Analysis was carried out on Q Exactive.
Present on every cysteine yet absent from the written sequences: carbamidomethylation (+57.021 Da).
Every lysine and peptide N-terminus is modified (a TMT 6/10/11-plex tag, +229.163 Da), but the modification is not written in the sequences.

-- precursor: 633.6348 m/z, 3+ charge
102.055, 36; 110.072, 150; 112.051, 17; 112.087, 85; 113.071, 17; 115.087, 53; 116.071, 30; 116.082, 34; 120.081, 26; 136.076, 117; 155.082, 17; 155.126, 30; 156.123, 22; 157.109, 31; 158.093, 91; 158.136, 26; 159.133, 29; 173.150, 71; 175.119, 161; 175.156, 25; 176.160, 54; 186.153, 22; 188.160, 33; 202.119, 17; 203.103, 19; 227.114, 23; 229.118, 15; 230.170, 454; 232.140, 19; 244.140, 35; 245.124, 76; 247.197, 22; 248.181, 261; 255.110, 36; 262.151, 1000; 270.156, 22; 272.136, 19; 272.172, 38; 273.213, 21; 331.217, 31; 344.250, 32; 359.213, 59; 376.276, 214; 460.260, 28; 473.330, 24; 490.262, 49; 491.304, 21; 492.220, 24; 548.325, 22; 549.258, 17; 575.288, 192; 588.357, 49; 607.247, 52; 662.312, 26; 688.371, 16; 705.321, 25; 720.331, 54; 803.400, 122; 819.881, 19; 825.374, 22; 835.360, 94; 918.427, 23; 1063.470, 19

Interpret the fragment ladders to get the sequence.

Neutral precursor mass: 1897.883 Da, from m/z 633.6348 at charge 3+.

Stepping through the y ions from the C-terminus, beginning from water plus a proton (19.018):
y1 175.119: +156.101 = R
y2 262.151: +87.032 = S
y4 490.262: +228.111 = a gap (could be D + L/I, or E + V, or M + P, in either order)
y6 662.312: +172.050 = a gap (could be D + G, in either order)
y7 825.374: +163.062 = Y
End of the y ladder to MH+: 1073.52 = a gap, left open

From the N-terminus, the b series, with one proton (1.007) as its origin:
b1 359.213: +358.206 = E with the terminal +229.16
b2 460.260: +101.047 = T
b3 575.288: +115.028 = D
b4 688.371: +113.083 = L/I
b5 803.400: +115.029 = D
b6 918.427: +115.027 = D

From b 918.427, y 825.374 and the neutral mass: 156.10 = R

Putting the steps together: ETDLDDRY[gap 172.050][gap 228.111]SR. This is not a full sequence. Read L as L or I.

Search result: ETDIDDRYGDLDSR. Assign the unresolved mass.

The gap of 172.050 is GD, calculated 172.048.
The gap of 228.111 is LD, calculated 228.111.
Its calculated mass is 1897.886 Da, and the precursor gives 1897.883.

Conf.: high
Interpreted peaks: Imm-E = 102.06, Imm-R-NH3 = 112.09, Imm-Y = 136.08, y1-H2O = 157.11, y1-NH3 = 158.09, y1 = 175.12, internal-DI = 229.12, cleaved tag = 230.17, y2-H2O = 244.14, y2-NH3 = 245.12, y2 = 262.15, internal-DR = 272.14, a1 = 331.22, b1 = 359.21, b2 = 460.26, y4 = 490.26, internal-DRYG = 492.22, b3 = 575.29, y6 = 662.31, b4 = 688.37, b10²⁺ = 705.32, y12²⁺ = 720.33, b5 = 803.40, y7 = 825.37, b6 = 918.43